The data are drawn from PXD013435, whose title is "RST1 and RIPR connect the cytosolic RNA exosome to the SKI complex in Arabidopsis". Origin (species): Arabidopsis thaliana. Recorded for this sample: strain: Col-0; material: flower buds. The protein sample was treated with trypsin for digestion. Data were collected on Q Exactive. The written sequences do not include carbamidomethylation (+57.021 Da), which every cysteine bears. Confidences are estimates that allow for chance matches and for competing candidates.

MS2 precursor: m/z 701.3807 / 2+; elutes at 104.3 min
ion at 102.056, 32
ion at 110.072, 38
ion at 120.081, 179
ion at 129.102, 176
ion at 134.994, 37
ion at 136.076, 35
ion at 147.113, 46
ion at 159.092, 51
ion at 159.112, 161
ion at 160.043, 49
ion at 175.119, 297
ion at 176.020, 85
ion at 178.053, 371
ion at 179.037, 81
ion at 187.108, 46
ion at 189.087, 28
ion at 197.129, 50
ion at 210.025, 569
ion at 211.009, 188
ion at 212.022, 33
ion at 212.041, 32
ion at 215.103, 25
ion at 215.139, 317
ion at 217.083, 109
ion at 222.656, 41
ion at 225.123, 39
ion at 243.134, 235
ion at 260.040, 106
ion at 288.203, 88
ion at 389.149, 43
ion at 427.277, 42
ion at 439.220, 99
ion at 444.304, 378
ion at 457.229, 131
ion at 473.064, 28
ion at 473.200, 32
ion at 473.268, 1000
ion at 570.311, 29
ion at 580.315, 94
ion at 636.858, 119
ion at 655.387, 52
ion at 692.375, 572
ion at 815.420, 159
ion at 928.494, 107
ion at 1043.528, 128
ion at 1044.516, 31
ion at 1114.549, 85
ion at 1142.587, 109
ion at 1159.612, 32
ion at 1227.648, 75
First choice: EIVDLCLDRIR (confidence 0.99)
Modifications: only the fixed ones
Theoretical neutral mass: 1400.7446 Da
Error: +1.6 ppm
Share of listed intensity explained: 62%
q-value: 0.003
Precursor neutral mass: 1400.747 Da
Assignments: {"a1": 102.06, "y1": 175.12, "VD-CO internal": 187.11, "VD internal": 215.10, "a2": 215.14, "b2-H2O": 225.12, "b2": 243.13, "y2": 288.20, "DLC internal": 389.15, "y3-NH3": 427.28, "b4-H2O": 439.22, "y3": 444.30, "b4": 457.23, "y7^2+": 473.27, "b5": 570.31, "y9^2+": 580.32, "y10^2+": 636.86, "y5-NH3": 655.39, "prec-H2O^2+": 692.38, "y6-NH3": 815.42, "y7-NH3": 928.49, "y8-NH3": 1043.53, "b9": 1114.55, "y9-NH3": 1142.59, "b10": 1227.65}